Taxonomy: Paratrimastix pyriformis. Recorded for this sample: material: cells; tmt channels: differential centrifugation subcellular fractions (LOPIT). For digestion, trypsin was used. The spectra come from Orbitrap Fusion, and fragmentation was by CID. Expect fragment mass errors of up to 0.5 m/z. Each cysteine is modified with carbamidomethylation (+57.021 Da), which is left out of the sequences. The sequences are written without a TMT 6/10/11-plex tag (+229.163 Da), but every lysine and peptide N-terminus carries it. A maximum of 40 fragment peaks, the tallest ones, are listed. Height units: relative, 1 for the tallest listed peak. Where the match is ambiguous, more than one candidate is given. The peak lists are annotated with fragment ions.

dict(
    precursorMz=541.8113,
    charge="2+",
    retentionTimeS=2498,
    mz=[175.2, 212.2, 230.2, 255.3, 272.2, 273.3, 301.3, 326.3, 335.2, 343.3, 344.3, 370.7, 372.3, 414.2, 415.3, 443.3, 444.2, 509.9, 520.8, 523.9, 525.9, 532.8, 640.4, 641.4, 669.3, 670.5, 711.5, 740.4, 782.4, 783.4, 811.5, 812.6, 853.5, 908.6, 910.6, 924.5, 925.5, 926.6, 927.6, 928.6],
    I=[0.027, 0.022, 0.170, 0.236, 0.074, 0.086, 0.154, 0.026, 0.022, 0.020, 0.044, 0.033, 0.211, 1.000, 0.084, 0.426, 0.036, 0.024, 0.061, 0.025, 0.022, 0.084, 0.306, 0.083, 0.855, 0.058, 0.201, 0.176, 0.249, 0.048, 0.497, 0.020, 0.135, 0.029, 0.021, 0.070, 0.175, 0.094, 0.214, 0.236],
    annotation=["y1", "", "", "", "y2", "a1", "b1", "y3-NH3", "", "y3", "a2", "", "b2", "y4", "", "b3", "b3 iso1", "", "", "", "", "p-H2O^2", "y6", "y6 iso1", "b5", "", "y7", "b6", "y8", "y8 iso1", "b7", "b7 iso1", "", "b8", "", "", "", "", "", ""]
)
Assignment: AAAPEAAPR [0.99]
PTMs: only the fixed ones | Calculated monoisotopic mass: 1081.6083 Da | Cleavages seen: 7 of 8 | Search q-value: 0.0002 | Taxon: Paratrimastix pyriformis | Measured neutral mass: 1081.608 Da